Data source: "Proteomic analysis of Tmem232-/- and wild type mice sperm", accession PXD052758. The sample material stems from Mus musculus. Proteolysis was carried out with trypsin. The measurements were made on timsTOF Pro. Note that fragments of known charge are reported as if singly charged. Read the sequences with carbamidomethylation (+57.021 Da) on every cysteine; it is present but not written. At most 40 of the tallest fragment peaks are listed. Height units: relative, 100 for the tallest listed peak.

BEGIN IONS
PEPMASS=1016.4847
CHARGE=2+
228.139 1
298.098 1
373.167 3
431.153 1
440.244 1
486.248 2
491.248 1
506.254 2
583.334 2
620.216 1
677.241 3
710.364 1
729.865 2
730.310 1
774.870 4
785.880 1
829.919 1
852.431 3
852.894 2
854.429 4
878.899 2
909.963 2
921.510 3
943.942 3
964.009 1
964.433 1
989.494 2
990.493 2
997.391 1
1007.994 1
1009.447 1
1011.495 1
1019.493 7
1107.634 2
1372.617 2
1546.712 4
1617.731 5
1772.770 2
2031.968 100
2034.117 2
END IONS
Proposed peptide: VDISAPDMDVHGPDWHLK
Probability: 90%
Molecular formula: C90H134N24O28S; Calculated mass: 2030.9520 Da; Precursor error: +1.4 ppm; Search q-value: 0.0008; Protein's organism: Mus musculus; Measured neutral mass: 2030.955 Da; Order not shown by the fragments: V1-I3, P6-V10, G12-D14, W15-H16, L17-K18
Identified fragments: 583.334 -> y4 | 852.431 -> y7 | 852.894 -> y15++ | 989.494 -> y8 | 990.493 -> y8 isotope | 1546.712 -> y13 | 1617.731 -> y14 | 1772.770 -> b16 | 2031.968 -> prec